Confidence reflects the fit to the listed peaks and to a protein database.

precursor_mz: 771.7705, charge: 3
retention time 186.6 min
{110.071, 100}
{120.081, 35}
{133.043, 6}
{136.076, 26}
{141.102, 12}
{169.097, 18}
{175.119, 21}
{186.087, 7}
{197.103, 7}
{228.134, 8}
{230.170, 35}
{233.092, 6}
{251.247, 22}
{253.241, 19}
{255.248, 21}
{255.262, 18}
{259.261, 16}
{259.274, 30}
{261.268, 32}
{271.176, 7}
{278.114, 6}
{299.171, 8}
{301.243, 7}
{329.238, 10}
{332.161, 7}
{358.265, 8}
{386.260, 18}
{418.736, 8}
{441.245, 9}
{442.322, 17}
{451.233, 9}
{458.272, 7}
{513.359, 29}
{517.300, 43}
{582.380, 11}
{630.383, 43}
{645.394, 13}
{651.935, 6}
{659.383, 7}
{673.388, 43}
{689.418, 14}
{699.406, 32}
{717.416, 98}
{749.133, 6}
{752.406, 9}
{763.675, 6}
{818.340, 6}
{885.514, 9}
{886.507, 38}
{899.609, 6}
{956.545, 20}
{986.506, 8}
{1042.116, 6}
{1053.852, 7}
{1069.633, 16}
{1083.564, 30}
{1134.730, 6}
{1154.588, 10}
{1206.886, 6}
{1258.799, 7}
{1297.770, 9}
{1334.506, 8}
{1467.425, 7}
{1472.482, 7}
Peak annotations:
| m/z | ion |
|---|---|
| 175.119 | y1 +R |
| 885.514 | y7 |
| 956.545 | y8 +A |
| 1069.633 | y9 +I |
| 386.260 | b2 +[+229.1629]-GV |
| 517.300 | b3 +M |
| 630.383 | b4 +L |
| 717.416 | b5 +S |
| 271.176 | y2-17 |
| 699.406 | b5-18 |
| 418.736 | b6-18^2 |
| 358.265 | a2 |
| 689.418 | a5 |
| 299.171 | internal IAN |
| 332.161 | internal MLS |
| 110.071 | imm(H) |
| 136.076 | imm(Y) |
| 230.170 | cleaved tag |
Leading candidate: [+229.1629]-GVMLSHYNIIANIEQLIR (strong, 90%)
Formula: C101[13C]4H174N27[15N]O28S | Calculated monoisotopic mass: 2312.2878 Da | Error: +0.8 ppm | Intensity explained: 45% | Protein match: 4-coumarate--CoA ligase (MGAL_10B072428, A0A8B6F330) | Position in protein: 144-161 | Neutral mass: 2312.290 Da | Residues the ladder does not order: G1-V2, H6-I9, N12-I17
Apparently also in the isolation window: [+229.1629]-VLAC[+57.0215]VNFQAPAYFFPSVR, 3+, precursor 772.41. Ions: b2 442.322, y4 458.272, b3 513.359, b4 673.388, y6 752.406, b6 886.507, y8 986.506, y9 1083.564

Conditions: The sample was sourced from Mytilus galloprovincialis. Recorded for this sample: material: oocytes; multiplexed conditions: seawater control, DMSO 1.5 M, ethylene glycol 1.5 M, each cryoprotectant with flash freezing or monitored slow freezing; fraction: 8. Digested with trypsin. MS/MS acquired on LTQ Orbitrap Elite.